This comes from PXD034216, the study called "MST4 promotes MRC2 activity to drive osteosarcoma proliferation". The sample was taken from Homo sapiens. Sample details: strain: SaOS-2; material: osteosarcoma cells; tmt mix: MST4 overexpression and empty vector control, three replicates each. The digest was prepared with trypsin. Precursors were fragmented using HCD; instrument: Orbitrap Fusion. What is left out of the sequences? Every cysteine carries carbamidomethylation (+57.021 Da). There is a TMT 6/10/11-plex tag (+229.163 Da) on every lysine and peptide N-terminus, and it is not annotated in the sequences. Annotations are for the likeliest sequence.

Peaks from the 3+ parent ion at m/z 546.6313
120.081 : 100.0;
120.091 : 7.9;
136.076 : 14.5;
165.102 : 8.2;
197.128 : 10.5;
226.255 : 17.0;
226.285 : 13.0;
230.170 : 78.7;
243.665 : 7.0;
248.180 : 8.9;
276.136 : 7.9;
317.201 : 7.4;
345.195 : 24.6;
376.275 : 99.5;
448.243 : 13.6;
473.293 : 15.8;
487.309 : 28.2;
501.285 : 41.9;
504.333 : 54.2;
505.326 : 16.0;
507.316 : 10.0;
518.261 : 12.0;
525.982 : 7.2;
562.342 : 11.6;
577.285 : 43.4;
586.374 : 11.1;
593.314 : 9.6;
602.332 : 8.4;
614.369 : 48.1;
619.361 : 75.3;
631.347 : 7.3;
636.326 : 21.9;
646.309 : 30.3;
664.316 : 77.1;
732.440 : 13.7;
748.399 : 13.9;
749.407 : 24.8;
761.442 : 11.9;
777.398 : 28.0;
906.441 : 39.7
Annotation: 376.275 y1 +K; 504.333 y2 +Q; 619.361 y3 +D; 732.440 y4 +I; 317.201 b1 +S; 448.243 b2 +M; 577.285 b3 +E; 664.316 b4 +S; 777.398 b5 +I; 906.441 b6 +E; 487.309 y2-NH3; 602.332 y3-NH3; 646.309 b4-H2O; 636.326 a4; 749.407 a5; 230.170 whole tag
Best match: SMESIEIDQK
Conf.: 0.99
Mods: only the fixed ones
Chemical formula: C64[13C]8H122N14[15N]2O24S
Calculated mass: 1636.8748 Da
Mass error: -1.6 ppm
Explained intensity: 60%
From protein: Dual specificity mitogen-activated protein kinase kinase 7 (MAP2K7, O14733)
Residues: 86-95
Organism: Homo sapiens
Measured neutral mass: 1636.872 Da
Residues the ladder does not order: none